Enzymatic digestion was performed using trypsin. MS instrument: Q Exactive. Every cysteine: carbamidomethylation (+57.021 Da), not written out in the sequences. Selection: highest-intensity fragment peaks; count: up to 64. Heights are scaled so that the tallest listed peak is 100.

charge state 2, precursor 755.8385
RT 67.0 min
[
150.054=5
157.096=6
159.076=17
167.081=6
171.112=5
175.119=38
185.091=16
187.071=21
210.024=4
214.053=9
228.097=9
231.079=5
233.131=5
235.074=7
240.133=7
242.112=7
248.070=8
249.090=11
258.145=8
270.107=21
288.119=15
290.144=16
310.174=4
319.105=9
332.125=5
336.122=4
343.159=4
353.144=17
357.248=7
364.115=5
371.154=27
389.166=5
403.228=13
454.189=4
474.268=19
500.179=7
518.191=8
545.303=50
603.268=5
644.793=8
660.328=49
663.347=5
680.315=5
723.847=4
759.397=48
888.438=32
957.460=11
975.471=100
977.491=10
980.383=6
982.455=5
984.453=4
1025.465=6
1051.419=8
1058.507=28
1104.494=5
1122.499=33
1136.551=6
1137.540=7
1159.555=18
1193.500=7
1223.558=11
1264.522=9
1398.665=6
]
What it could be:
1. DATTMSEVDSAIDR [99%]
Mods: none; Molecular formula: C59H99N17O27S; Calculated monoisotopic mass: 1509.6617 Da; Residues the ladder does not order: D1-A2, M5-S10
Interpreted peaks: a_2 159.076, y_1 175.119, b_2 187.071, b_3-H2O 270.107, b_3 288.119, y_2 290.144, b_4-H2O 371.154, b_4 389.166, y_3 403.228, y_4 474.268, y_11-H2O 2+ 603.268, y_10-H2O 1104.494, y_10 1122.499, y_11 1223.558